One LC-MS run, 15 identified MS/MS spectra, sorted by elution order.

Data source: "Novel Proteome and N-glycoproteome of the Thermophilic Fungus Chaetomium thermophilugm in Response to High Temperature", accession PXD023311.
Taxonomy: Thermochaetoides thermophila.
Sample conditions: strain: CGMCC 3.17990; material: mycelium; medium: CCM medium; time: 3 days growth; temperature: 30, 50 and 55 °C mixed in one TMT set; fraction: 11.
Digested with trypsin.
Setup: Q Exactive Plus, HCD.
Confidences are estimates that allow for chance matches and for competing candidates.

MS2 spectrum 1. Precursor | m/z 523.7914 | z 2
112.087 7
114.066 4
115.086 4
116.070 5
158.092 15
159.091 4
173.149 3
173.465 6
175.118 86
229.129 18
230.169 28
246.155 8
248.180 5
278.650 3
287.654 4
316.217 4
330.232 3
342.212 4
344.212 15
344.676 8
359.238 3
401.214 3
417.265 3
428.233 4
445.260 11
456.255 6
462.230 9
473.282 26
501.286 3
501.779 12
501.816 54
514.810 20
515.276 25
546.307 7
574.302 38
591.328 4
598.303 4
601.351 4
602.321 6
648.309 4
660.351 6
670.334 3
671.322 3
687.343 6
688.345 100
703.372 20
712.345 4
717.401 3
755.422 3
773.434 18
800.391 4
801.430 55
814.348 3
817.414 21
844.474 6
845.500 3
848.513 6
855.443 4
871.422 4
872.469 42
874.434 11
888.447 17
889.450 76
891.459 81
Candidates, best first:
  [TMT6plex]-NTENLAR (confidence 99%)
Modifications: a TMT 6/10/11-plex tag on the N-terminus
Chemical formula: C40[13C]4H76N13[15N]O15
Cleavages seen: 6 of 6
Organism: Chaetomium thermophilum
Order not shown by the fragments: none
Peaks accounted for: 688.345 is b4+; 175.118 is y1+; 801.430 is b5+; 872.469 is b6+; 574.302 is b3+; 230.169 is intact tag; 473.282 is y4+; 515.276 is precursor-NH3++; 703.372 is y6+; 773.434 is a5+; 229.129 is y2-NH3+; 158.092 is y1-NH3+; 344.212 is b1+; 445.260 is b2+; 246.155 is y2+; 112.087 is immonium R-NH3; 546.307 is a3+; 602.321 is y5+; 660.351 is a4+; 456.255 is y4-NH3+; 844.474 is a6+; 316.217 is a1+; 342.212 is y3-NH3+; 428.233 is b2-NH3+; 855.443 is b6-NH3+; 417.265 is a2+; 670.334 is b4-H2O+; 671.322 is b4-NH3+; 359.238 is y3+

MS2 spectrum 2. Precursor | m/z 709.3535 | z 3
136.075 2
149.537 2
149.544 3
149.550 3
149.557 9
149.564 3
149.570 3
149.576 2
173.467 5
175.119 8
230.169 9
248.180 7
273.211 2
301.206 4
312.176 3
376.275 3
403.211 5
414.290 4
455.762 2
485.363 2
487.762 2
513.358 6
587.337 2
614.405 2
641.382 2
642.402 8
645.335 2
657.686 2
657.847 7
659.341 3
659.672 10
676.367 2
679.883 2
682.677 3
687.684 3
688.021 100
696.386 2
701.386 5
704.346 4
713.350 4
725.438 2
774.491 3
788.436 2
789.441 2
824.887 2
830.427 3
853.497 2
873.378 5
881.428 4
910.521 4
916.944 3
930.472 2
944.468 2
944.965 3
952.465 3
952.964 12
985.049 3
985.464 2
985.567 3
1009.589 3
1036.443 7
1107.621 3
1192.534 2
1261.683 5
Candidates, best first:
  [TMT6plex]-ALVEM[Oxidation]QGVYC[Carbamidomethyl]GNRPMR (confidence 90%)
Modifications: a TMT 6/10/11-plex tag on the N-terminus, oxidation on M5 and carbamidomethylation on C10
Chemical formula: C86[13C]4H149N26[15N]O26S3
Cleavages seen: 7 of 15
Organism: Chaetomium thermophilum
Order not shown by the fragments: Q6-R13, P14-M15
Peaks accounted for: 688.021 is precursor-CH4SO+++; 230.169 is intact tag; 175.119 is y1+; 642.402 is b4+; 1036.443 is y8-NH3+; 513.358 is b3+; 403.211 is y3+; 873.378 is y7-NH3+; 910.521 is b7-CH4SO+; 414.290 is b2+; 301.206 is b1+; 713.350 is y6-NH3+; 1009.589 is b8-CH4SO+; 1192.534 is y10-NH3+; 789.441 is b5+; 725.438 is b5-CH4SO+; 136.075 is immonium Y; 614.405 is a4+; 273.211 is a1+; 853.497 is b6-CH4SO+; 485.363 is a3+

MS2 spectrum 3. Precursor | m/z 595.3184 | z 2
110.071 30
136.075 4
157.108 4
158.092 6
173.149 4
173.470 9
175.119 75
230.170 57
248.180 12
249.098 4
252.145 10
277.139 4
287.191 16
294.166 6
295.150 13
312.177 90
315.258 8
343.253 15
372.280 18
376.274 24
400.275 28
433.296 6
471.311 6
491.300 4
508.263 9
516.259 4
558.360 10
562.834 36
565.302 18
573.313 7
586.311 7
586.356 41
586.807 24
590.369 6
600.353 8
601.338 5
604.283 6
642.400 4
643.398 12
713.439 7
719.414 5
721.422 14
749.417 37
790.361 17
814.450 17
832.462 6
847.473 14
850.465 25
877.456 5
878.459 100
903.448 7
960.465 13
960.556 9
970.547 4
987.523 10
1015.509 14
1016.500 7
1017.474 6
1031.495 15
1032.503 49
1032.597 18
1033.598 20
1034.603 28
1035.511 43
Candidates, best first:
  [TMT6plex]-GIWYEHR (confidence 99%)
Modifications: a TMT 6/10/11-plex tag on the N-terminus
Chemical formula: C53[13C]4H81N14[15N]O13
Cleavages seen: 6 of 6
Organism: Chaetomium thermophilum
Order not shown by the fragments: none
Peaks accounted for: 878.459 is b5+; 312.177 is y2+; 175.119 is y1+; 230.170 is intact tag; 586.356 is b3+; 749.417 is b4+; 110.071 is immonium H; 400.275 is b2+; 850.465 is a5+; 586.807 is precursor-NH3++; 372.280 is a2+; 790.361 is y5+; 287.191 is b1+; 721.422 is a4+; 1015.509 is b6+; 295.150 is y2-NH3+; 987.523 is a6+; 558.360 is a3+; 508.263 is b6++; 903.448 is y6+; 586.311 is precursor-H2O++; 158.092 is y1-NH3+; 604.283 is y4+; 294.166 is y2-H2O+; 136.075 is immonium Y; 157.108 is y1-H2O+

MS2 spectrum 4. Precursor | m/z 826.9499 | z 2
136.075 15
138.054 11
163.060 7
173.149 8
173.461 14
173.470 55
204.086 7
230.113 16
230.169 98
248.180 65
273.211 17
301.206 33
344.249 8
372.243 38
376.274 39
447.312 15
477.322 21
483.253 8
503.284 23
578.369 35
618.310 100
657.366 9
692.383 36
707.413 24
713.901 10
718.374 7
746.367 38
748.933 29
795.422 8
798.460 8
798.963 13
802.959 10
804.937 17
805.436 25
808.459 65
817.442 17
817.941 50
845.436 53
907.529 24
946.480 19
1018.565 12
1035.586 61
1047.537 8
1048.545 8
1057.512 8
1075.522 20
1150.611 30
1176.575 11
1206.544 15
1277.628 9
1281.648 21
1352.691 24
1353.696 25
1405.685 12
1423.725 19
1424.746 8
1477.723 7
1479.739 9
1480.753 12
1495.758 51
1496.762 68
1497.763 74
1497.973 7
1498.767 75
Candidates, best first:
  [TMT6plex]-AAMDQVTETTK[TMT6plex] (confidence 99%)
Modifications: a TMT 6/10/11-plex tag on the N-terminus and a TMT 6/10/11-plex tag on K11
Chemical formula: C64[13C]8H123N15[15N]2O24S
Cleavages seen: 10 of 10
Organism: Chaetomium thermophilum
Order not shown by the fragments: none
Peaks accounted for: 618.310 is b4+; 230.169 is intact tag; 808.459 is y5+; 1035.586 is y7+; 845.436 is b6+; 817.941 is precursor-H2O++; 376.274 is y1+; 746.367 is b5+; 372.243 is b2+; 578.369 is y3+; 301.206 is b1+; 1150.611 is y8+; 1353.696 is y10+ isotope; 907.529 is y6+; 1352.691 is y10+; 707.413 is y4+; 503.284 is b3+; 477.322 is y2+; 1281.648 is y9+; 1075.522 is b8+; 946.480 is b7+; 273.211 is a1+; 817.442 is a6+; 1018.565 is y7-NH3+; 1176.575 is b9+; 1277.628 is b10+; 344.249 is a2+; 1057.512 is b8-H2O+; 1048.545 is a8+ isotope; 1047.537 is a8+; 718.374 is a5+

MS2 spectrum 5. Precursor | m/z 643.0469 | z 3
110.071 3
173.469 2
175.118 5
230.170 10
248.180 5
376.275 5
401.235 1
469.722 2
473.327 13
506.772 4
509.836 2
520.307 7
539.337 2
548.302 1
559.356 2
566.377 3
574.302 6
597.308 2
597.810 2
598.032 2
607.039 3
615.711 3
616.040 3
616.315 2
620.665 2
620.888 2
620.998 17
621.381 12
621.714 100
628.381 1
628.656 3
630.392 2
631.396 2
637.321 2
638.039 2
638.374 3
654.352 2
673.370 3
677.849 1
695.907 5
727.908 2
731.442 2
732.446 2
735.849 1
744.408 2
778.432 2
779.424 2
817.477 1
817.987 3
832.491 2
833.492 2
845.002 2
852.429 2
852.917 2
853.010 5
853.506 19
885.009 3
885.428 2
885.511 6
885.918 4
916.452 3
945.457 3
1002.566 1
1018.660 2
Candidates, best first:
  [TMT6plex]-GNFM[Oxidation]TLSTK[TMT6plex]PK[TMT6plex] (confidence 90%)
Modifications: a TMT 6/10/11-plex tag on the N-terminus, oxidation on M4, a TMT 6/10/11-plex tag on K9 and a TMT 6/10/11-plex tag on K11
Chemical formula: C78[13C]12H150N17[15N]3O23S
Cleavages seen: 6 of 10
Organism: Chaetomium thermophilum
Order not shown by the fragments: G1-N2, M4-T5, S7-K9
Peaks accounted for: 621.714 is precursor-CH4SO+++; 473.327 is y2+; 230.170 is intact tag; 520.307 is a3+; 376.275 is y1+; 566.377 is y6++; 1018.660 is y5+; 727.908 is b9++; 509.836 is y5++; 401.235 is b2+; 548.302 is b3+

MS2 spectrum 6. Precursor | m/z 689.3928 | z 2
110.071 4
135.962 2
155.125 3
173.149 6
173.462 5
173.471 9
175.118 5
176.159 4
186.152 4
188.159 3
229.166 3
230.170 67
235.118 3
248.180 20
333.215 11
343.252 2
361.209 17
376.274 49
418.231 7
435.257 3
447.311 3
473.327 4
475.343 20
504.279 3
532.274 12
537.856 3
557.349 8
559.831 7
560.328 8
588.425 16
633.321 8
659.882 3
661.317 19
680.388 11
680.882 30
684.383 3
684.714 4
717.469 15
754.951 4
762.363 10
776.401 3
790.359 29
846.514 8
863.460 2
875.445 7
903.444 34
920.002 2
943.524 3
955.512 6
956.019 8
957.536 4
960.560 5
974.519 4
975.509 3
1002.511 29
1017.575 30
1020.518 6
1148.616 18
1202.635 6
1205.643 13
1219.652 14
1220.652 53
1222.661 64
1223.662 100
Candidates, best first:
  [TMT6plex]-MGNEELVK[TMT6plex] (confidence 99%)
Modifications: a TMT 6/10/11-plex tag on the N-terminus and a TMT 6/10/11-plex tag on K8
Chemical formula: C54[13C]8H106N12[15N]2O18S
Cleavages seen: 7 of 7
Organism: Chaetomium thermophilum
Order not shown by the fragments: none
Peaks accounted for: 230.170 is intact tag; 376.274 is y1+; 903.444 is b6+; 1017.575 is y7+; 680.882 is precursor-NH3++; 790.359 is b5+; 1002.511 is b7+; 475.343 is y2+; 661.317 is b4+; 361.209 is b1+; 588.425 is y3+; 717.469 is y4+; 532.274 is b3+; 680.388 is precursor-H2O++; 333.215 is a1+; 762.363 is a5+; 633.321 is a4+; 846.514 is y5+; 418.231 is b2+; 875.445 is a6+; 960.560 is y6+; 974.519 is a7+; 504.279 is a3+; 943.524 is y6-NH3+

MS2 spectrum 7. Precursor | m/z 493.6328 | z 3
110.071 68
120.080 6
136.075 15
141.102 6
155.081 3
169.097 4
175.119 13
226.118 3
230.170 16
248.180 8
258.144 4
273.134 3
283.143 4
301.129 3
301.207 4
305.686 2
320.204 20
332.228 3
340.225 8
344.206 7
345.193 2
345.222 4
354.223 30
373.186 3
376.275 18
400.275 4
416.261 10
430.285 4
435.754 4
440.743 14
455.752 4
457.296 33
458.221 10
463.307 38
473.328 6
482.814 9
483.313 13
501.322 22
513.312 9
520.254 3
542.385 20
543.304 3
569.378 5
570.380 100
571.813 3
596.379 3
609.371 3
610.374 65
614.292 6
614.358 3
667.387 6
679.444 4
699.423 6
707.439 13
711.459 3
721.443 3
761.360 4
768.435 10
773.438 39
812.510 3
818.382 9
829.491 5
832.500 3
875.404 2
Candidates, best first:
  [TMT6plex]-ALSPITGPPAAVR (confidence 99%)
Modifications: a TMT 6/10/11-plex tag on the N-terminus
Chemical formula: C64[13C]4H116N17[15N]O18
Cleavages seen: 9 of 12
Organism: Chaetomium thermophilum
Order not shown by the fragments: L2-S3, P4-I5, A11-V12
Peaks accounted for: 501.322 is b3+; 230.170 is intact tag; 483.313 is b3-H2O+; 175.119 is y1+; 416.261 is y4+; 768.435 is y8+; 513.312 is y5+; 473.328 is a3+; 667.387 is y7+; 301.207 is b1+; 345.222 is y3+; 711.459 is b5+; 812.510 is b6+; 305.686 is y6++

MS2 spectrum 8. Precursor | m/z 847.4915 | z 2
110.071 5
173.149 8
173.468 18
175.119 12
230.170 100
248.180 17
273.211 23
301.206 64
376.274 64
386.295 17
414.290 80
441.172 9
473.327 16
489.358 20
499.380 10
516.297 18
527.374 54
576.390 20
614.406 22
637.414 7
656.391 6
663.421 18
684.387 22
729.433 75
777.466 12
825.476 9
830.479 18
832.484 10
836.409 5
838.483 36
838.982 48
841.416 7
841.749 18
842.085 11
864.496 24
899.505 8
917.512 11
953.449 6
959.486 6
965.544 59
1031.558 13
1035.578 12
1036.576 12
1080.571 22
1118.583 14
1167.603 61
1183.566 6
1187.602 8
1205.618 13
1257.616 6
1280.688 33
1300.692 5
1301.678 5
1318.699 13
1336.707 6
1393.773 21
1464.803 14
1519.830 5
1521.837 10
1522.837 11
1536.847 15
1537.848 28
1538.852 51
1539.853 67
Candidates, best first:
  [TMT6plex]-ALLSDTSNSSLK[TMT6plex] (confidence 99%)
Modifications: a TMT 6/10/11-plex tag on the N-terminus and a TMT 6/10/11-plex tag on K12
Chemical formula: C67[13C]8H130N16[15N]2O25
Cleavages seen: 11 of 11
Organism: Chaetomium thermophilum
Order not shown by the fragments: none
Peaks accounted for: 230.170 is intact tag; 414.290 is b2+; 729.433 is b5+; 301.206 is b1+; 376.274 is y1+; 1167.603 is y9+; 965.544 is y7+; 527.374 is b3+; 838.982 is precursor-NH3++; 838.483 is precursor-H2O++; 1280.688 is y10+; 864.496 is y6+; 273.211 is a1+; 1080.571 is y8+; 614.406 is b4+; 1393.773 is y11+; 489.358 is y2+; 576.390 is y3+; 663.421 is y4+; 830.479 is b6+; 386.295 is a2+; 1118.583 is b9+; 1318.699 is b11+; 1205.618 is b10+; 1031.558 is b8+; 777.466 is y5+; 917.512 is b7+; 499.380 is a3+; 1187.602 is b10-H2O+; 899.505 is b7-H2O+; 1301.678 is b11-NH3+; 1300.692 is b11-H2O+

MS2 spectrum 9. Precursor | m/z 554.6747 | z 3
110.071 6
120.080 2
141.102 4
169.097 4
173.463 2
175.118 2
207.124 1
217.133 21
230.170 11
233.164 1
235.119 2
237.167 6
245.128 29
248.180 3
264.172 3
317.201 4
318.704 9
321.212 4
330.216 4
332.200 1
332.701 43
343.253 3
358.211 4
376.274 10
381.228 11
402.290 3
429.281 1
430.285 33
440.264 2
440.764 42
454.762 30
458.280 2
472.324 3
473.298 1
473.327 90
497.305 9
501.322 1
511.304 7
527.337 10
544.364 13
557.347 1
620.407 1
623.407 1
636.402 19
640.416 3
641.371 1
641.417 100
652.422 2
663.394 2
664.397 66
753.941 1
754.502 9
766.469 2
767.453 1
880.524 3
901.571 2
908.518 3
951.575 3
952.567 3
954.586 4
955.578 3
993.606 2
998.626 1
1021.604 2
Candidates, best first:
  [TMT6plex]-SLPHPFIPAPK[TMT6plex] (confidence 99%)
Modifications: a TMT 6/10/11-plex tag on the N-terminus and a TMT 6/10/11-plex tag on K11
Chemical formula: C75[13C]8H130N16[15N]2O17
Cleavages seen: 10 of 10
Organism: Chaetomium thermophilum
Order not shown by the fragments: none
Peaks accounted for: 641.417 is y4+; 473.327 is y2+; 664.397 is b4+; 332.701 is b4++; 430.285 is b2+; 454.762 is b6++; 245.128 is internal PF; 217.133 is internal PF-CO; 636.402 is a4+; 544.364 is y3+; 230.170 is intact tag; 381.228 is b5++; 376.274 is y1+; 527.337 is b3+; 754.502 is y5+; 511.304 is b7++; 110.071 is immonium H; 237.167 is y2++; 169.097 is internal PA; 358.211 is internal PFI; 141.102 is internal PA-CO; 317.201 is b1+; 321.212 is y4++; 264.172 is y3-NH3++; 908.518 is b6+; 880.524 is a6+; 402.290 is a2+; 993.606 is a7+; 901.571 is y6+; 235.119 is internal PH; 1021.604 is b7+; 120.080 is immonium F; 998.626 is y7+; 207.124 is internal PH-CO; 623.407 is y4-H2O+

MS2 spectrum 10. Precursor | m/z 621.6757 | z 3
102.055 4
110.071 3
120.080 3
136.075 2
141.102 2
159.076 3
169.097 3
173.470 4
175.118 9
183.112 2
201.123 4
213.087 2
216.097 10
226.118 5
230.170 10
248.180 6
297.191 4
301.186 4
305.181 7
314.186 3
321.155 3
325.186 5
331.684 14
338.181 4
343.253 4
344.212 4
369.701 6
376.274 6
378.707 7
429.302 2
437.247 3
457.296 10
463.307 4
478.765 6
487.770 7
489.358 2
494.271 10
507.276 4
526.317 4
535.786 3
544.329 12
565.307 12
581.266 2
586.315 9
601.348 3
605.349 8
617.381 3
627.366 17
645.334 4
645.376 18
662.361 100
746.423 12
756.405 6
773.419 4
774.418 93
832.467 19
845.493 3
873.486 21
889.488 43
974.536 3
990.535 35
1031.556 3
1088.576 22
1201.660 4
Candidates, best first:
  [TMT6plex]-GGLSTEVTGGLPAGVYR (confidence 99%)
Modifications: a TMT 6/10/11-plex tag on the N-terminus
Chemical formula: C79[13C]4H136N21[15N]O26
Cleavages seen: 15 of 16
Organism: Chaetomium thermophilum
Order not shown by the fragments: G1-G2
Peaks accounted for: 662.361 is y6+; 774.418 is b6+; 889.488 is y9+; 990.535 is y10+; 1088.576 is b10+; 873.486 is b7+; 832.467 is y8+; 645.376 is b5+; 627.366 is b5-H2O+; 331.684 is y6++; 746.423 is a6+; 544.329 is b4+; 565.307 is y5+; 494.271 is y4+; 216.097 is internal TGG; 457.296 is b3+; 230.170 is intact tag; 175.118 is y1+; 756.405 is b6-H2O+; 325.186 is internal GGLP; 226.118 is internal PAG; 201.123 is internal LS; 102.055 is immonium E; 526.317 is b4-H2O+; 344.212 is b2+; 507.276 is y15+++; 338.181 is y2+; 1201.660 is b11+; 645.334 is y6-NH3+; 1031.556 is b9+; 845.493 is a7+; 617.381 is a5+; 974.536 is b8+; 321.155 is y2-NH3+; 159.076 is internal TG; 169.097 is internal PA; 437.247 is y3+; 136.075 is immonium Y; 429.302 is a3+; 183.112 is internal LS-H2O; 141.102 is internal PA-CO

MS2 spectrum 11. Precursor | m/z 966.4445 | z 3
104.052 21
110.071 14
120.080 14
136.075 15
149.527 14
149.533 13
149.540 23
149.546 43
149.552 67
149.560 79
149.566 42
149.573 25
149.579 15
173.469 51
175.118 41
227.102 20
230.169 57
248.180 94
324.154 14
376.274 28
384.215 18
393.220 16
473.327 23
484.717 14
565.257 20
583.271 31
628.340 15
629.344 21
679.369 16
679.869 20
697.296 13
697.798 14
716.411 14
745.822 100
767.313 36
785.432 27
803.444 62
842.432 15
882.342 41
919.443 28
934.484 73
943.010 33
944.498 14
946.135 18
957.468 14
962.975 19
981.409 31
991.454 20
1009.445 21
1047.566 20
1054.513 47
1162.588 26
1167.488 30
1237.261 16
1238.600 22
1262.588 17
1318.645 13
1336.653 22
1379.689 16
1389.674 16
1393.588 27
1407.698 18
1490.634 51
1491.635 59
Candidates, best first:
  [TMT6plex]-VNVSSSMIDSSAPPEWVDSDVC[Carbamidomethyl]MR (confidence 99%)
Modifications: a TMT 6/10/11-plex tag on the N-terminus and carbamidomethylation on C22
Chemical formula: C118[13C]4H194N31[15N]O43S3
Cleavages seen: 14 of 23
Organism: Chaetomium thermophilum
Order not shown by the fragments: V1-S5, P14-E15, S19-D20, V21-M23
Peaks accounted for: 745.822 is y12++; 934.484 is b7+; 803.444 is b6+; 1491.635 is y12+ isotope; 230.169 is intact tag; 1490.634 is y12+; 175.118 is y1+; 882.342 is y7+; 767.313 is y6+; 981.409 is y8+; 1167.488 is y9+; 785.432 is b6-H2O+; 1393.588 is y11+; 1162.588 is b9+; 1336.653 is b11+; 104.052 is immonium M; 565.257 is y4+; 1047.566 is b8+; 1407.698 is b12+; 1389.674 is b12-H2O+; 716.411 is b5+; 324.154 is internal PPE; 697.798 is y11++ isotope; 1318.645 is b11-H2O+; 697.296 is y11++

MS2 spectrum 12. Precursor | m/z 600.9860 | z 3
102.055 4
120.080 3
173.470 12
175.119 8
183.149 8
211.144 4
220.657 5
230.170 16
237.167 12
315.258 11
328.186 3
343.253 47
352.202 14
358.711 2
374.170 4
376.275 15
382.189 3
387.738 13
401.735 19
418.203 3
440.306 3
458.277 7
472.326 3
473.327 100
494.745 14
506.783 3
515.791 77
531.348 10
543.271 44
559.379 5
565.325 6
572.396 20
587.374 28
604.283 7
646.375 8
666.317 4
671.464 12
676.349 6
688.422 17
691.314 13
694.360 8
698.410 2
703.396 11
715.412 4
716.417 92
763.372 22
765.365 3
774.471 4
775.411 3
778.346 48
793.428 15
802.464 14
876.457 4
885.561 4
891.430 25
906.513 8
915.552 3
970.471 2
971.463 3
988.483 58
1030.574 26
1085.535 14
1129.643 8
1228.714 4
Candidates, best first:
  [TMT6plex]-IPFEPPLSSWNER (confidence 99%)
Modifications: a TMT 6/10/11-plex tag on the N-terminus
Chemical formula: C81[13C]4H126N19[15N]O23
Cleavages seen: 11 of 12
Organism: Chaetomium thermophilum
Order not shown by the fragments: N11-E12
Peaks accounted for: 716.417 is b4+; 988.483 is y8+; 778.346 is y6+; 343.253 is b1+; 543.271 is y9++; 587.374 is b3+; 891.430 is y7+; 688.422 is a4+; 230.170 is intact tag; 494.745 is y8++; 1085.535 is y9+; 691.314 is y5+; 315.258 is a1+; 183.149 is internal PL-CO; 175.119 is y1+; 604.283 is y4+; 559.379 is a3+; 102.055 is immonium E; 374.170 is internal PFE; 211.144 is internal PL; 120.080 is immonium F; 971.463 is y8-NH3+; 418.203 is y3+; 440.306 is b2+; 698.410 is b4-H2O+; 970.471 is y8-H2O+

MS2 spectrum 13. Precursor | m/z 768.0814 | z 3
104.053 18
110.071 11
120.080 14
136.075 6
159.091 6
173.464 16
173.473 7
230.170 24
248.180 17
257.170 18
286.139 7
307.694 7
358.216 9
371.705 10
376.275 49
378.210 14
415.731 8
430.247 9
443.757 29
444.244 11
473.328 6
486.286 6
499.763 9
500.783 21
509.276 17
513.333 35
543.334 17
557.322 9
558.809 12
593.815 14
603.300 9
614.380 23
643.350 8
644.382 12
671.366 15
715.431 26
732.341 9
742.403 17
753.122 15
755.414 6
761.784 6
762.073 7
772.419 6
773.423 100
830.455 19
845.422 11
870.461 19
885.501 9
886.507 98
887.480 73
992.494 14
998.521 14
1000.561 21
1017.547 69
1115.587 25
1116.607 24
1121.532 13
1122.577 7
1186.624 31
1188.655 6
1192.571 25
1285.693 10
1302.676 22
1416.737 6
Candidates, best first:
  [TMT6plex]-EAITEIMVADLGDTTHK[TMT6plex] (confidence 99%)
Modifications: a TMT 6/10/11-plex tag on the N-terminus and a TMT 6/10/11-plex tag on K17
Chemical formula: C94[13C]8H170N22[15N]2O33S
Cleavages seen: 15 of 16
Organism: Chaetomium thermophilum
Order not shown by the fragments: E1-A2
Peaks accounted for: 773.423 is b5+; 886.507 is b6+; 887.480 is y6+; 1017.547 is b7+; 376.275 is y1+; 513.333 is y2+; 1186.624 is y9+; 715.431 is y4+; 1115.587 is y8+; 1116.607 is b8+; 230.170 is intact tag; 614.380 is y3+; 1302.676 is b10+; 1000.561 is y7+; 500.783 is y7++; 830.455 is y5+; 257.170 is y2++; 104.053 is immonium M; 543.334 is b3+; 593.815 is y9++; 644.382 is b4+; 444.244 is y6++; 110.071 is immonium H; 1285.693 is y10+; 430.247 is b2+; 358.216 is y4++; 415.731 is y5++; 643.350 is y10++; 762.073 is precursor-H2O+++; 286.139 is internal VAD; 307.694 is y3++; 1416.737 is y11+; 755.414 is b5-H2O+
Probable co-eluting peptide: [TMT6plex]-QQANAQQIAEFLESHGFR/3 at m/z 768.39, with 486.286 is b2+; 557.322 is b3+; 603.300 is y5+; 671.366 is b4+; 732.341 is y6+; 742.403 is b5+; 845.422 is y7+; 870.461 is b6+; 992.494 is y8+; 998.521 is b7+; 1121.532 is y9+; 1192.571 is y10+

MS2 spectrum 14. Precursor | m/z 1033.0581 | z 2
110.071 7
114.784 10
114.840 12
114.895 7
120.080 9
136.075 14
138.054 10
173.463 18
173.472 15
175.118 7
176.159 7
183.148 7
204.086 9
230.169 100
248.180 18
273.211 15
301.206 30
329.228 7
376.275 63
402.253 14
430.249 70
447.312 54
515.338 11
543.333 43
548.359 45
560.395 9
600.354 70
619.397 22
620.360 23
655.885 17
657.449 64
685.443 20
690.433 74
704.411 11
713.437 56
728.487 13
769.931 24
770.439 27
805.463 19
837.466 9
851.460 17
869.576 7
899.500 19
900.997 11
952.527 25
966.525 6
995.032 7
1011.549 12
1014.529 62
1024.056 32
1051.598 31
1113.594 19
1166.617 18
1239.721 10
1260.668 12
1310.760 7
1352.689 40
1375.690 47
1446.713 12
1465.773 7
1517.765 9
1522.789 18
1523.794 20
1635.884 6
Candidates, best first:
  [TMT6plex]-AELGIGEDVFDAATAK[TMT6plex] (confidence 99%)
Modifications: a TMT 6/10/11-plex tag on the N-terminus and a TMT 6/10/11-plex tag on K16
Chemical formula: C86[13C]8H151N19[15N]2O30
Cleavages seen: 14 of 15
Organism: Chaetomium thermophilum
Order not shown by the fragments: G6-E7
Peaks accounted for: 230.169 is intact tag; 690.433 is y5+; 430.249 is b2+; 600.354 is b4+; 376.275 is y1+; 1014.529 is b8+; 713.437 is b5+; 447.312 is y2+; 1375.690 is b11+; 548.359 is y3+; 543.333 is b3+; 1352.689 is y11+; 1024.056 is precursor-H2O++; 1051.598 is y8+; 301.206 is b1+; 952.527 is y7+; 619.397 is y4+; 685.443 is a5+; 1523.794 is y13+ isotope; 899.500 is b7+; 805.463 is y6+; 1113.594 is b9+; 1522.789 is y13+; 1166.617 is y9+; 273.211 is a1+; 402.253 is a2+; 1260.668 is b10+; 515.338 is a3+; 120.080 is immonium F; 1517.765 is b13+; 1465.773 is y12+; 1635.884 is y14+

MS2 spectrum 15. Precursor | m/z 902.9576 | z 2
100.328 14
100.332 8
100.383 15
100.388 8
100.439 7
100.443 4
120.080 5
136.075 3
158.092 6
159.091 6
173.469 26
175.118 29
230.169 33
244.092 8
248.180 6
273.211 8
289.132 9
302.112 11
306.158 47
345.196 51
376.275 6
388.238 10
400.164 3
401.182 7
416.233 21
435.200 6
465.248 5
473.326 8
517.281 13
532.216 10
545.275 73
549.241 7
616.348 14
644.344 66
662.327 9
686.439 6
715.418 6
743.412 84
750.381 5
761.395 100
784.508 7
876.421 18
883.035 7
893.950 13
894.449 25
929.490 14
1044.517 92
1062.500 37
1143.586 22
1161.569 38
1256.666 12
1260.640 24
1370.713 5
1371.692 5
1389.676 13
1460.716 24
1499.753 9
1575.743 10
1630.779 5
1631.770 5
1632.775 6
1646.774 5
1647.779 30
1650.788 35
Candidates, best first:
  [TMT6plex]-DAEVVWDVLNEMR (confidence 99%)
Modifications: a TMT 6/10/11-plex tag on the N-terminus
Chemical formula: C76[13C]4H126N19[15N]O25S
Cleavages seen: 12 of 12
Organism: Chaetomium thermophilum
Order not shown by the fragments: none
Peaks accounted for: 761.395 is y6+; 1044.517 is b7+; 743.412 is b5+; 545.275 is b3+; 644.344 is b4+; 345.196 is b1+; 306.158 is y2+; 1161.569 is y9+; 1062.500 is y8+; 230.169 is intact tag; 175.118 is y1+; 894.449 is precursor-NH3++; 1260.640 is y10+; 1460.716 is y12+; 1143.586 is b8+; 416.233 is b2+; 876.421 is y7+; 929.490 is b6+; 616.348 is a4+; 1389.676 is y11+; 893.950 is precursor-H2O++; 517.281 is a3+; 1256.666 is b9+; 302.112 is internal WD; 388.238 is a2+; 532.216 is y4-NH3+; 662.327 is y5+; 289.132 is y2-NH3+; 1499.753 is b11+; 244.092 is internal NE; 549.241 is y4+; 401.182 is internal VWD; 715.418 is a5+; 158.092 is y1-NH3+; 159.091 is immonium W; 435.200 is y3+; 1632.775 is b12+ 2nd isotope; 1370.713 is b10+; 1631.770 is b12+ isotope; 1630.779 is b12+